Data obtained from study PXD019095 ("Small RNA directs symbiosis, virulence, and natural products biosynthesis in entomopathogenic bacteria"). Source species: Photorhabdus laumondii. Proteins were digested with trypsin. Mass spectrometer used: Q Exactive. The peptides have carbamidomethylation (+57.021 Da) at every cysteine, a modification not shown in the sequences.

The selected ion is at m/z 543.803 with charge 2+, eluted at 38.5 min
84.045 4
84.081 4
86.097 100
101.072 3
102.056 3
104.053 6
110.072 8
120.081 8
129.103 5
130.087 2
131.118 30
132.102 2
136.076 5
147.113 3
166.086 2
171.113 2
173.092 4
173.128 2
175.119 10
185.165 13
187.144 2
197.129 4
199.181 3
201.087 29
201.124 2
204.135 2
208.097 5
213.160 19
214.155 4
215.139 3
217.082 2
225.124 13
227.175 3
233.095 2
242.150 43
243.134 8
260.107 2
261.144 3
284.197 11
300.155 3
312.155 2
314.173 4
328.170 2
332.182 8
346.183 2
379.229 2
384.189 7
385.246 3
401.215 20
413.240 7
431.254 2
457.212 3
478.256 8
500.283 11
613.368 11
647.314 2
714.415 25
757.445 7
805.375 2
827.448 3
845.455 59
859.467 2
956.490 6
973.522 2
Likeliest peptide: LQMTLVPER (prob. 0.99)
Modified residues: none | Elemental formula: C47H83N13O14S | Monoisotopic mass: 1085.5903 Da | Cleavages seen: 7 of 8 | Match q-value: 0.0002 | Source protein: DNA-directed RNA polymerase subunit beta (rpoB, Q7N9A4) | Observed mass: 1085.591 Da
Marked peaks:
84.045  imm E-H2O
86.097  imm L/I
101.072  imm Q
102.056  imm E
104.053  imm M
175.119  y1
185.165  internal LV-CO
187.144  internal TL-CO
197.129  internal VP
213.160  internal LV
214.155  a2
215.139  internal TL
225.124  b2-NH3
233.095  internal MT
242.150  b2
260.107  internal QM
328.170  internal MTL-H2O
346.183  internal MTL
384.189  y3-NH3
401.215  y3
457.212  b4-NH3
478.256  y8-H2O++
500.283  y4
613.368  y5
714.415  y6
827.448  y7-H2O
845.455  y7
956.490  y8-NH3
973.522  y8